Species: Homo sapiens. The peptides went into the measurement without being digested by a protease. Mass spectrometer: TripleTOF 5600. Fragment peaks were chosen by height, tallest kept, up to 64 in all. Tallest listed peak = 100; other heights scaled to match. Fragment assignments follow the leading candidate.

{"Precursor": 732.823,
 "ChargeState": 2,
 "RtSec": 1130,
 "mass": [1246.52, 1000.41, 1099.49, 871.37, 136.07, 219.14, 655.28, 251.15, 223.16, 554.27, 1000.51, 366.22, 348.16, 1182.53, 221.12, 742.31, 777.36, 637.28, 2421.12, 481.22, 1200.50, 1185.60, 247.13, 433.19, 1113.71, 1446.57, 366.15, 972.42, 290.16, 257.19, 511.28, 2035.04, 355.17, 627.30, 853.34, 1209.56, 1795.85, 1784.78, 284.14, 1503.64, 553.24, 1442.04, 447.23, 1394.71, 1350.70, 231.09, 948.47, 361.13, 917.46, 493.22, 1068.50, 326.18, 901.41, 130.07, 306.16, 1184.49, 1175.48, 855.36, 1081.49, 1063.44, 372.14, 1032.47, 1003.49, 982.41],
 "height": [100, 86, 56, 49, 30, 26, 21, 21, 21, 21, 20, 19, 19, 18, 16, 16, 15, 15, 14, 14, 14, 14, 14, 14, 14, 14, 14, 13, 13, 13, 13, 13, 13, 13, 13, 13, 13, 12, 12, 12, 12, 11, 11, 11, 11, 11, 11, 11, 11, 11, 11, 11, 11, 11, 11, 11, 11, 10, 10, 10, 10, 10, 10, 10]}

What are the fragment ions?
219.14 [y(2) +SL], 366.15 [y(3) +M[+15.9949]], 251.15 [b(2) +HL], 655.28 [b(6)], 742.31 [b(7) +S], 871.37 [b(8) +E], 1000.41 [b(9) +E], 1099.49 [b(10) +V], 1246.52 [b(11) +M[+15.9949]], 348.16 [y(3)-H2O], 447.23 [y(4)-H2O], 290.16 [b(3)-H2O], 637.28 [b(6)-H2O], 853.34 [b(8)-H2O], 982.41 [b(9)-H2O], 1081.49 [b(10)-H2O], 1182.53 [b(11)-CH4SO], 223.16 [a(2)], 627.30 [a(6)], 972.42 [a(9)]

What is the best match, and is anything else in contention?
HLGDMTSEEVM[+15.9949]SL - 99%

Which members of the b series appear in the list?
b2, b6, b7, b8, b9, b10 and b11.

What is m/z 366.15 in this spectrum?
The m/z 366.15 peak is y(3), meaning the last 3 residues (MSL), charge 1+.

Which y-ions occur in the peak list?
y2 and y3.

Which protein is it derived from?
Cathepsin S (CTSS, P25774), residues 79 to 91.